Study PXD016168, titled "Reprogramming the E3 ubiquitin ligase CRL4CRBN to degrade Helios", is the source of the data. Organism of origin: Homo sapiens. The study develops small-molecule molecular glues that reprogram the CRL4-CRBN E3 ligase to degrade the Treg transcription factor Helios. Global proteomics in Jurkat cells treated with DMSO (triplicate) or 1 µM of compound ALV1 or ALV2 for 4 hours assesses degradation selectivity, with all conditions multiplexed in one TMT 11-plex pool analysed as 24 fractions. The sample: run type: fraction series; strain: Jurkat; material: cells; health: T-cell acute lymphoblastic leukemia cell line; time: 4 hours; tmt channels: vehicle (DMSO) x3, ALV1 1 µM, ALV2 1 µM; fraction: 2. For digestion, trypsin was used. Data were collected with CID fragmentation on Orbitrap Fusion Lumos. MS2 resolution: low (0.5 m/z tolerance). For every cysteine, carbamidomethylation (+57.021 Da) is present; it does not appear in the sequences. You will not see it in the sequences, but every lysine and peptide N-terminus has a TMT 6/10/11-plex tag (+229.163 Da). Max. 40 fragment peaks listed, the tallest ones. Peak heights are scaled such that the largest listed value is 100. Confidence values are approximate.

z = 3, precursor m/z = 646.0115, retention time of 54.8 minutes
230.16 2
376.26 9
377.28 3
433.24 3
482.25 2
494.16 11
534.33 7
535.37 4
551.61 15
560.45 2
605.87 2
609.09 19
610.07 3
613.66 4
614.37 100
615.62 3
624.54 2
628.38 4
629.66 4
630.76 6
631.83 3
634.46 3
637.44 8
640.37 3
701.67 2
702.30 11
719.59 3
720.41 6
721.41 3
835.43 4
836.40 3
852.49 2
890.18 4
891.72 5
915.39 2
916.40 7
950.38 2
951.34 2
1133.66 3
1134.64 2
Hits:
1. RLPQFDDDADTGK, 99%
Monoisotopic mass: 1935.0104 Da; Precursor error: +1.2 ppm; Intensity explained: 34%; Protein: Zinc finger HIT domain-containing protein 1 (ZNHIT1, O43257); Protein positions: 54-66; Organism: Homo sapiens; Precursor neutral mass: 1935.013 Da; Stretches of unproven order: R1-L2, P3-D6, A9-D10
Assigned peaks: 376.26: y1, 377.28: y1+i, 433.24: y2, 494.16: b6^2, 534.33: y3, 551.61: b7^2, 609.09: b8^2, 702.30: b10^2 or y5-18, 719.59: y11^2, 720.41: y5, 721.41: y5+i, 835.43: y6, 950.38: y7